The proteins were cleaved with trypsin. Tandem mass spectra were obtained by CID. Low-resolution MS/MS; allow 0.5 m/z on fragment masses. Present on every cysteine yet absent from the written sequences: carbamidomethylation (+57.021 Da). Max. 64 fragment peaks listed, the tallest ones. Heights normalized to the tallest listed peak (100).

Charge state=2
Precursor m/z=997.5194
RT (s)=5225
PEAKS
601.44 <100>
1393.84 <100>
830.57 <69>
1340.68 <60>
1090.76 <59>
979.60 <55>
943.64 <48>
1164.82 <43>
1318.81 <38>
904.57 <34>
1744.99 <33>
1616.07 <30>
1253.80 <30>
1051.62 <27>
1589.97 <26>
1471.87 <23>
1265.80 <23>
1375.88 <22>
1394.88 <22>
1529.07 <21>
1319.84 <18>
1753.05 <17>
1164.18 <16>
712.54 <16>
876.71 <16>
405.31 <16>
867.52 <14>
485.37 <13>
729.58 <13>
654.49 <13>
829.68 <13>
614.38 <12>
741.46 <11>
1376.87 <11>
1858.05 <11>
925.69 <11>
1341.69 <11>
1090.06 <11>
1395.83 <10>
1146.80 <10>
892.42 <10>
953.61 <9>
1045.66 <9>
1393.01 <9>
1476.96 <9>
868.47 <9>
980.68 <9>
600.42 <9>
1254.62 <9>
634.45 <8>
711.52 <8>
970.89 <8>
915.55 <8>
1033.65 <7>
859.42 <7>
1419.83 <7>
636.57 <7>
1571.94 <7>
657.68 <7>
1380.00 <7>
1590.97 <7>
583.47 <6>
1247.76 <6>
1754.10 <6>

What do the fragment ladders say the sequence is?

In neutral form, the 2+ precursor at m/z 997.5194 has a mass of 1993.024 Da.

y ions in order from the C-terminus, measured from water plus a proton (19.018):
y(n) 405.31: +386.29 = a gap that this step does not resolve
y(n) 601.44: +196.13 = perhaps P + V (order unknown)
y(n) 729.58: +128.14 = K/Q
y(n) 830.57: +100.99 = T
y(n) 943.64: +113.07 = L/I
y(n) 1090.76: +147.12 = F
y(n) 1253.80: +163.04 = Y
y(n) 1340.68: +86.88 = S
y(n) 1471.87: +131.19 = M
y(n) 1529.07: +57.20 = G
y(n) 1616.07: +87.00 = S
y(n) 1744.99: +128.92 = E
y(n) 1858.05: +113.06 = L/I
Delta (MH+ - last y): 135.98 = a gap that this step does not resolve

b series, N-terminal residue first, counted from a proton (1.007):
b(n) 654.49: +653.48 = a gap that this step does not resolve
b(n) 741.46: +86.97 = S
b(n) 904.57: +163.11 = Y
b(n) 1051.62: +147.05 = F
b(n) 1164.82: +113.20 = L/I
b(n) 1265.80: +100.98 = T
b(n) 1393.84: +128.04 = K/Q
b(n) 1589.97: +196.13 = perhaps P + V (order unknown)
b(n) 1753.05: +163.08 = Y
Remainder from the last b ion to MH+ minus water: 222.97 = a gap that this step does not resolve

Combined: [135.98 Da]LESGMSYFLT(K/Q)[196.13 Da]Y[222.97 Da]. These steps give only the mass of each gap. L stands for leucine or isoleucine, which have the same mass.

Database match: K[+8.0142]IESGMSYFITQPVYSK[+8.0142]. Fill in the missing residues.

Gap 135.98 -> K[+8.0142] (136.109)
Gap 196.13 -> PV (196.121)
Gap 222.97 -> SK[+8.0142] (223.141)
Peptide mass: 1993.020 Da (calculated).

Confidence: firm, 99%
Fragment matches:
405.31: y3
601.44: y5
729.58: y6
830.57: y7
943.64: y8
1090.76: y9
1253.80: y10
1340.68: y11
1471.87: y12
1529.07: y13
1616.07: y14
1744.99: y15
1858.05: y16
654.49: b6
741.46: b7
904.57: b8
1051.62: b9
1164.82: b10
1265.80: b11
1393.84: b12
1589.97: b14
1753.05: b15
583.47: y5-18
711.52: y6-18
712.54: y6-17
925.69: y8-18
636.57: b6-18
1033.65: b9-18
1146.80: b10-18
1247.76: b11-18
1375.88: b12-18
1571.94: b14-18
1254.62: y10 isotope
1341.69: y11 isotope
1376.87: b12-18 isotope
1394.88: b12 isotope
1590.97: b14 isotope
1754.10: b15 isotope